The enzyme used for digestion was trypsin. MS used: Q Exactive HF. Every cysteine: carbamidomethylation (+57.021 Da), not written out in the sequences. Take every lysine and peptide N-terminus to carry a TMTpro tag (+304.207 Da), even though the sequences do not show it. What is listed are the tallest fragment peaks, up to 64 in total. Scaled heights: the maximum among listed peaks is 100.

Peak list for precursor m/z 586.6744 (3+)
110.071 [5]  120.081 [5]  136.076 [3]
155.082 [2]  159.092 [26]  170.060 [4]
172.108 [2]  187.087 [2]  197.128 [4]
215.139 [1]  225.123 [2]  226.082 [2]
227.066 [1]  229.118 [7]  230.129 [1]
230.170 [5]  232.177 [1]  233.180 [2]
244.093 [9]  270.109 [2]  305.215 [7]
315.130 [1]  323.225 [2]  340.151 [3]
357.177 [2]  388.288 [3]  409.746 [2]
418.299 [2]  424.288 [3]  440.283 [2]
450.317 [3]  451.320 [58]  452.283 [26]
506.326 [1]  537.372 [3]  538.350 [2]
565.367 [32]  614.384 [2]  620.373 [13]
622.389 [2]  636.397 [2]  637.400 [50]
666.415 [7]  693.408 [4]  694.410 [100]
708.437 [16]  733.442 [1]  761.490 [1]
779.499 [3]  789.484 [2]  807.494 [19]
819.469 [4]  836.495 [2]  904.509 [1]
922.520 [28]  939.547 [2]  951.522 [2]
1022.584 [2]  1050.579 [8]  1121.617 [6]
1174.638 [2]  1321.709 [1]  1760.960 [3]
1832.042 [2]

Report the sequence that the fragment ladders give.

The precursor ion (m/z 586.6744, charge 3+) has a neutral mass of 1757.001 Da.

y series, read from the C-terminus, beginning at water plus a proton (19.018):
y1 451.320: +432.302 = K(+304.21)
y2 637.400: +186.080 = W
y3 708.437: +71.037 = A
y4 836.495: +128.058 = Q
y5 951.522: +115.027 = D
From the final y ion to the full peptide (MH+): 806.49 = an unresolved gap

b ladder, starting at 1.007 for a proton, read from the N-terminus:
b1 452.283: +451.276 = F with the terminal +304.21
b2 565.367: +113.084 = L/I
b3 694.410: +129.043 = E
b4 807.494: +113.084 = L/I
b5 922.520: +115.026 = D
b6 1050.579: +128.059 = Q
b7 1121.617: +71.038 = A
From the last b ion to the whole peptide (MH+, less water): 618.38 = a gap (could be K(+304.21) + W, in either order)

Match: FIEIDQAWK, calculated mass 1757.001 Da. Telling L from I takes more than these masses.

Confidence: confident
Fragment annotation:
  120.08 immonium F
  159.09 immonium W
  229.12 internal-ID
  244.09 internal-DQ
  305.22 cleaved tag
  315.13 internal-DQA
  357.18 internal-IDQ
  424.29 a1
  451.32 y1
  452.28 b1
  537.37 a2
  565.37 b2
  620.37 y2-17
  637.40 y2
  666.42 a3
  694.41 b3
  708.44 y3
  779.50 a4
  789.48 b4-18
  807.49 b4
  819.47 y4-17
  836.50 y4
  904.51 b5-18
  922.52 b5
  951.52 y5
  1022.58 a6
  1050.58 b6
  1121.62 b7